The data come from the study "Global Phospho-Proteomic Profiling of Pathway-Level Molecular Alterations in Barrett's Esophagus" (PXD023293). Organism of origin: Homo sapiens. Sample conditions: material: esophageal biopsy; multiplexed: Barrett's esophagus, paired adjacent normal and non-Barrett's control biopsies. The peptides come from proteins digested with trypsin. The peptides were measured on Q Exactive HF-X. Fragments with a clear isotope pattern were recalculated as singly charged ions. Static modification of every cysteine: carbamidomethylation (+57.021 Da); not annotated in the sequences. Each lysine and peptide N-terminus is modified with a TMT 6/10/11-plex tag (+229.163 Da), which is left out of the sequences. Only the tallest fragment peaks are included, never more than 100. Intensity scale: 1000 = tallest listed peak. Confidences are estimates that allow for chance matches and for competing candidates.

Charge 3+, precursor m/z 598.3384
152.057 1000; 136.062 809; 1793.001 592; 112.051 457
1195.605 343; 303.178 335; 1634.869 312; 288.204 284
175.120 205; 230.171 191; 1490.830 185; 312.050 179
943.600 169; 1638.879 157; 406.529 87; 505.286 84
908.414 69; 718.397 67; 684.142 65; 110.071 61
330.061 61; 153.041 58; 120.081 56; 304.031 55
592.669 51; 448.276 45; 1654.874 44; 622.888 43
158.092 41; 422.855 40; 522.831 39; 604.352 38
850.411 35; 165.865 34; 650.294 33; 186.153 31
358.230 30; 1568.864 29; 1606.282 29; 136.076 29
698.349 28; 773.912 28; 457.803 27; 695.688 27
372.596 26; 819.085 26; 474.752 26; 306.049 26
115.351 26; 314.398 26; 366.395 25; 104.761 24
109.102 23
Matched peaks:
- y1-NH3, 158.092
- y1, 175.120
- intact tag, 230.171
- y3, 303.178
- b1, 358.230
- b5++, 522.831
- p-NH3+++, 592.669
- b7++, 622.888
- y6, 650.294
- y11++, 718.397
- y8, 850.411
- b4, 943.600
- b9, 1490.830
- p, 1793.001
Sequence: QIKDTVTMDAGR
Reliability: 99%
PTMs: only the fixed ones
Formula: C70[13C]8H135N19[15N]2O24S
Monoisotopic mass: 1791.9919 Da
Precursor error: +0.8 ppm
Share of listed intensity explained: 30%
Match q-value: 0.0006
Protein: Disks large homolog 5 (DLG5, Q8TDM6)
Residues: 479-490
Organism: Homo sapiens
Observed mass: 1791.993 Da